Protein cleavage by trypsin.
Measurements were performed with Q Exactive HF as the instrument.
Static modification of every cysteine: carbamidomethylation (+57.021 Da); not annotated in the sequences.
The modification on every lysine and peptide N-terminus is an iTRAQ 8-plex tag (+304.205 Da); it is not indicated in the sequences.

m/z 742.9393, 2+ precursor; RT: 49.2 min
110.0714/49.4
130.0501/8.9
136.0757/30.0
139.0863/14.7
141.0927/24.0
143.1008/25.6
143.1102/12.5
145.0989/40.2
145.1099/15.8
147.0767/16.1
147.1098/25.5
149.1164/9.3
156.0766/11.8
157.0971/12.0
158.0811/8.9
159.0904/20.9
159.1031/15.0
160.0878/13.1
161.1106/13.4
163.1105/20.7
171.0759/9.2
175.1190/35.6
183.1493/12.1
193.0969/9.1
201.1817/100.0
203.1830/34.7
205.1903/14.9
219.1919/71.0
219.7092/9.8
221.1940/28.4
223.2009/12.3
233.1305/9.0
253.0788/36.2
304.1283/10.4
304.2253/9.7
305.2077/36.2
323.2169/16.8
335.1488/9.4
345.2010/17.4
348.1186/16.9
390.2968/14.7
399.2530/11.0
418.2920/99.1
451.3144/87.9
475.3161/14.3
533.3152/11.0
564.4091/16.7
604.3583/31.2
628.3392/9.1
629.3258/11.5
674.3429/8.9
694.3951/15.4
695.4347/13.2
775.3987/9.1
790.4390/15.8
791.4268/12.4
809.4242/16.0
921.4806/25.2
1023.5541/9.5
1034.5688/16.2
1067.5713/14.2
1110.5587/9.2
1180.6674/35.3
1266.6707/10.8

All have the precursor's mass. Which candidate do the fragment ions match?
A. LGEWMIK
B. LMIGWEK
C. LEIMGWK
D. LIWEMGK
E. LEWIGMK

The answer is A. b and y ions that find a matching peak: 10 for A, 4 for B, 4 for C, 4 for D and 4 for E.

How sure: 0.99
Interpreted peaks: 159.0904: imm(W) | 390.2968: a1 | 418.2920: b1 | 451.3144: y1 | 475.3161: b2 | 564.4091: y2 | 604.3583: b3 | 695.4347: y3 | 790.4390: b4 | 921.4806: b5 | 1034.5688: b6 | 1067.5713: y6